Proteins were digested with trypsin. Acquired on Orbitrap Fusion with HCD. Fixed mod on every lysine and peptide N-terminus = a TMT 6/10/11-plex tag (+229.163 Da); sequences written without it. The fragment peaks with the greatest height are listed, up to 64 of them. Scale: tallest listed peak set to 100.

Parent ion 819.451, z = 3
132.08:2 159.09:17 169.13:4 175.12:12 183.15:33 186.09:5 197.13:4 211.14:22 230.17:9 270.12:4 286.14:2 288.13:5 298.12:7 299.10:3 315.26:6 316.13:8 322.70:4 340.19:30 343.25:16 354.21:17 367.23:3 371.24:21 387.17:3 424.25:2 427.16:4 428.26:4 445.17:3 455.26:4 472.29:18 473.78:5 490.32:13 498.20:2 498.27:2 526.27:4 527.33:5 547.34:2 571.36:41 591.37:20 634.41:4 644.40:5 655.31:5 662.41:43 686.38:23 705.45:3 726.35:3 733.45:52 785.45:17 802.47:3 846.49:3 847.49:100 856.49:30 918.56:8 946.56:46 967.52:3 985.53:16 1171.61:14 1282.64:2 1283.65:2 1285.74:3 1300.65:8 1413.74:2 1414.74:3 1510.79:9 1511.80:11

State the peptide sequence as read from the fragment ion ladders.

Precursor m/z = 819.451, charge = 3+, neutral mass = 2455.331 Da.

y ions in order from the C-terminus, measured from water plus a proton (19.018):
y1 175.12: +156.10 = R
y3 371.24: +196.12 = a gap that fits P + V (order open)
y4 472.29: +101.05 = T
y5 571.36: +99.07 = V
y6 686.38: +115.02 = D
y7 785.45: +99.07 = V
y8 856.49: +71.04 = A
y9 985.53: +129.04 = E
y10 1171.61: +186.08 = W
y11 1300.65: +129.04 = E
y12 1413.74: +113.09 = L/I
y13 1510.79: +97.05 = P
MH+ - last y ion: 945.55 = a stretch of undetermined residues

b-ion ladder, read starting at the N-terminus, from a single proton (1.007):
b1 343.25: +342.24 = L/I with the terminal +229.16
b2 490.32: +147.07 = F
b3 591.37: +101.05 = T
b4 662.41: +71.04 = A
b5 733.45: +71.04 = A
b6 847.49: +114.04 = N
b7 946.56: +99.07 = V
b(n) 1285.74: +339.18 = a stretch of undetermined residues

Putting the steps together: LFTAANVPLEWEAVDVT[196.12]R. This is not a full sequence. Mass does not tell L from I, so L stands for either.

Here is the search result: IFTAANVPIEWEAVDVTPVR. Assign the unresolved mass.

PV weighs 196.121, for the gap of 196.12.
The whole peptide comes to 2455.331 Da, against 2455.331 measured.

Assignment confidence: 0.99
Peak labels: 175.12 [y1]; 371.24 [y3]; 472.29 [y4]; 571.36 [y5]; 686.38 [y6]; 785.45 [y7]; 856.49 [y8]; 985.53 [y9]; 1171.61 [y10]; 1300.65 [y11]; 1413.74 [y12]; 1510.79 [y13]; 343.25 [b1]; 490.32 [b2]; 591.37 [b3]; 662.41 [b4]; 733.45 [b5]; 847.49 [b6]; 946.56 [b7]; 1285.74 [b10]; 354.21 [y3-NH3]; 455.26 [y4-NH3]; 967.52 [y9-H2O]; 1282.64 [y11-H2O]; 644.40 [b4-H2O]; 315.26 [a1]; 634.41 [a4]; 705.45 [a5]; 918.56 [a7]; 169.13 [VP-CO internal]; 183.15 [PI-CO internal]; 186.09 [AN internal]; 197.13 [VP internal]; 211.14 [PI internal]; 286.14 [AVD internal]; 288.13 [EW-CO internal]; 298.12 [EW-H2O internal]; 316.13 [EW internal]; 340.19 [PIE internal]; 387.17 [WEA internal]; 427.16 [EWE-H2O internal]; 445.17 [EWE internal]; 526.27 [PIEW internal]; 655.31 [PIEWE internal]; 726.35 [PIEWEA internal]; 159.09 [imm W]; 230.17 [cleaved tag]; 1283.65 [y11-H2O 13C]; 1414.74 [y12 13C]; 1511.80 [y13 13C]